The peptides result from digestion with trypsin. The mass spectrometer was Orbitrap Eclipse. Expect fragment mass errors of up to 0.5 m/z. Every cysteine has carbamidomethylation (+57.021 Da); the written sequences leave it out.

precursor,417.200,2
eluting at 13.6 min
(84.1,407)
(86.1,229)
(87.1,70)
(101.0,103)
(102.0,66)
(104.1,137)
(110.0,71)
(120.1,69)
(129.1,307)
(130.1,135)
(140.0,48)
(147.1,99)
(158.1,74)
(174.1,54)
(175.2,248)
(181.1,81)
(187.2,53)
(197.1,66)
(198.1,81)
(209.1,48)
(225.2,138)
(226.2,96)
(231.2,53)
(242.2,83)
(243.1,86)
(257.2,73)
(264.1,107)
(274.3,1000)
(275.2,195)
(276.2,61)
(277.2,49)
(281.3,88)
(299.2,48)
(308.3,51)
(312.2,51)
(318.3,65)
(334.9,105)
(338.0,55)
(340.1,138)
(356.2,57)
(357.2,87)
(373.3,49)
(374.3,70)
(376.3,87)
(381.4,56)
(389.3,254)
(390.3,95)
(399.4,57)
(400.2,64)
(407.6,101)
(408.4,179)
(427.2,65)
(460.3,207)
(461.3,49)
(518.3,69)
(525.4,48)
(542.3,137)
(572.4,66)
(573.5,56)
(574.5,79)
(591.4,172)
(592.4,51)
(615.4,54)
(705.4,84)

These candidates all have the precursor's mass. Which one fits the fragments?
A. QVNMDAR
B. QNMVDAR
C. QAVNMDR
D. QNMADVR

QNMADVR (D). Compare the matched b and y ions: 2 for A, 6 for B, 3 for C and 8 for D.

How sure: 0.99
Assigned peaks: y(2)+ at 274.3; y(3)+ at 389.3; y(1)+ at 175.2; y(4)+ at 460.3; precursor-H2O++ at 408.4; y(5)+ at 591.4; b(2)-H2O+ at 225.2; imm M at 104.1; b(5)-H2O+ at 542.3; y(3)+ 13C at 390.3; b(3)-NH3+ at 357.2; b(2)+ at 243.1; y(6)+ at 705.4; b(3)+ at 374.3; b(4)-H2O+ at 427.2; b(3)-H2O+ at 356.2; y(5)+ 13C at 592.4; y(4)+ 13C at 461.3